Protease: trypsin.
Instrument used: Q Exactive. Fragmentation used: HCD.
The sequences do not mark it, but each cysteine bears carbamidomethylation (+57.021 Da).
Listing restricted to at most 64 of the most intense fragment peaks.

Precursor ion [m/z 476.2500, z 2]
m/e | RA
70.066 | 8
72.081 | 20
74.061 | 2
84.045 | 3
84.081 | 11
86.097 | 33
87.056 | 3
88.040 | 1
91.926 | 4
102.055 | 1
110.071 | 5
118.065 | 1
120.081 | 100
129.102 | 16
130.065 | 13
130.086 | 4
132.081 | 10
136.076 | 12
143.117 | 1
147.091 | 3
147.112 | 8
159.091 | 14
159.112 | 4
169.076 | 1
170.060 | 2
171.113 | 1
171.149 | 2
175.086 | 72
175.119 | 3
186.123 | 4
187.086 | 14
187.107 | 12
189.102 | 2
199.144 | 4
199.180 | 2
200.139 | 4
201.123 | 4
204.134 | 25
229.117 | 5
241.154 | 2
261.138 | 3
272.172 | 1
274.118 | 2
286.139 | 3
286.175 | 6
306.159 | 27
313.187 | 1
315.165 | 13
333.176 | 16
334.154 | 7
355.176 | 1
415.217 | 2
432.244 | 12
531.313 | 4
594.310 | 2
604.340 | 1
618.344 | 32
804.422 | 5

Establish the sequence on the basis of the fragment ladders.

The precursor ion at m/z 476.2500 carries charge 2+, so its neutral mass is 950.485 Da.

In the y series, reading runs from the C-terminus and begins at water plus a proton (19.018):
y1 147.112: +128.094 = K
y2 204.134: +57.022 = G
y3 333.176: +129.042 = E
y4 432.244: +99.068 = V
y5 531.313: +99.069 = V
y6 618.344: +87.031 = S
y7 804.422: +186.078 = W
Delta mass, final y ion to intact peptide (MH+): 147.07 = F

The peptide matched here is FWSVVEGK; its mass is calculated as 950.486 Da.

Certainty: 99%
Marked peaks: 120.08 imm. F; 618.34 y_6; 306.16 a_2; 204.13 y_2; 72.08 imm. V; 129.10 y_1-H2O; 333.18 y_3; 159.09 imm. W; 315.17 y_3-H2O; 187.11 y_2-NH3; 432.24 y_4; 84.08 imm. K-NH3; 147.11 y_1; 334.15 b_2; 286.18 internal-SVV; 229.12 internal-VE; 804.42 y_7; 186.12 y_2-H2O; 531.31 y_5; 201.12 internal-VE-CO; 130.09 y_1-NH3; 199.14 internal-VV; 84.05 imm. E-H2O; 286.14 internal-VEG; 415.22 y_4-NH3; 171.15 internal-VV-CO; 274.12 internal-WS; 102.06 imm. E